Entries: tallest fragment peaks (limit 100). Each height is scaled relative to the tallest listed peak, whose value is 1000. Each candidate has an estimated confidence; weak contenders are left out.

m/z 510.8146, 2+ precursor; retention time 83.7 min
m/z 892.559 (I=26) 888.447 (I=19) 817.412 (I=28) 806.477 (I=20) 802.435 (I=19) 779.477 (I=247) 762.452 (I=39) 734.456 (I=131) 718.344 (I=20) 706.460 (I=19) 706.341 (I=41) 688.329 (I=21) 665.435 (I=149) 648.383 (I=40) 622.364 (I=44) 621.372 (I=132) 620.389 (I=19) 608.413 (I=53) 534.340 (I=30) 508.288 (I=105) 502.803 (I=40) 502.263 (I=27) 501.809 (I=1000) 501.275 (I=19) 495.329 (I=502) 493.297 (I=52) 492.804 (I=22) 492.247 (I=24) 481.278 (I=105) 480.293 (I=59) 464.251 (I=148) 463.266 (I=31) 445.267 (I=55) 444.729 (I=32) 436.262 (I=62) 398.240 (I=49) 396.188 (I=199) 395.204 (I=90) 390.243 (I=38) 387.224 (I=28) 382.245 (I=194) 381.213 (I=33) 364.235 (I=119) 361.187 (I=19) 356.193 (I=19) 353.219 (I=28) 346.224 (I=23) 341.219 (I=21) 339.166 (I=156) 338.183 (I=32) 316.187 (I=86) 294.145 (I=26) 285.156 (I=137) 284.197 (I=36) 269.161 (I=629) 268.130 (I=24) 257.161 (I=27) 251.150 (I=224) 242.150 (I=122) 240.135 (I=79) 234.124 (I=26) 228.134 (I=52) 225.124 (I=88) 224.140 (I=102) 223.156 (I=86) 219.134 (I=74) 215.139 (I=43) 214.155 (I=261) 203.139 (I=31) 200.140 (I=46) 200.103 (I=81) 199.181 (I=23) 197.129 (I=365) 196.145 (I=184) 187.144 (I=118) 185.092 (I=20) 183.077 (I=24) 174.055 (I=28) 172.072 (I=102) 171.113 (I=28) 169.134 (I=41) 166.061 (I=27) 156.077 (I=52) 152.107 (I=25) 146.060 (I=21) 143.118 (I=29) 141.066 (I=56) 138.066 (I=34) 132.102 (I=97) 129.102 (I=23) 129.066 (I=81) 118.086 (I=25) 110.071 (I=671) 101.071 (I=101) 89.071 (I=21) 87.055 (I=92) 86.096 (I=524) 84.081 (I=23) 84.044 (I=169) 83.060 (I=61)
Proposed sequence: QLNGILLHL [0.99]
Modifications: none
Molecular formula: C47H81N13O12
Bond coverage: 8 of 8
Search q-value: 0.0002
Species: Homo sapiens
Neutral mass: 1019.615 Da
Residues the ladder does not order: none
What each peak is:
* 84.04 = imm Q-17
* 86.10 = imm L/I
* 87.06 = imm N
* 101.07 = a1
* 110.07 = imm H
* 132.10 = y1
* 143.12 = internal-GI-28
* 171.11 = internal-GI
* 172.07 = internal-NG
* 214.16 = a2
* 224.14 = b2-18
* 225.12 = b2-17
* 242.15 = b2
* 251.15 = y2-18
* 269.16 = y2
* 284.20 = internal-GIL
* 285.16 = internal-LNG
* 338.18 = b3-18
* 339.17 = b3-17
* 356.19 = b3
* 364.24 = y3-18
* 382.25 = y3
* 390.24 = y7^2+
* 395.20 = b4-18
* 396.19 = b4-17
* 398.24 = internal-LNGI
* 436.26 = b8-18^2+
* 445.27 = b8^2+
* 495.33 = y4
* 501.81 = p-18^2+
* 508.29 = b5-18
* 608.41 = y5
* 621.37 = b6-18
* 665.44 = y6
* 734.46 = b7-18
* 762.45 = y7-17
* 779.48 = y7
* 892.56 = y8
Apparently also in the isolation window: NLITEM[Oxidation]VAL (2+, m/z 510.28): y2 203.14, b2 228.13, b3 341.22, b6 718.34, b7 817.41, b8 888.45

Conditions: Derived from Homo sapiens. Protease digestion: not performed. The measurements used Orbitrap Fusion as the mass spectrometer and HCD for fragmentation.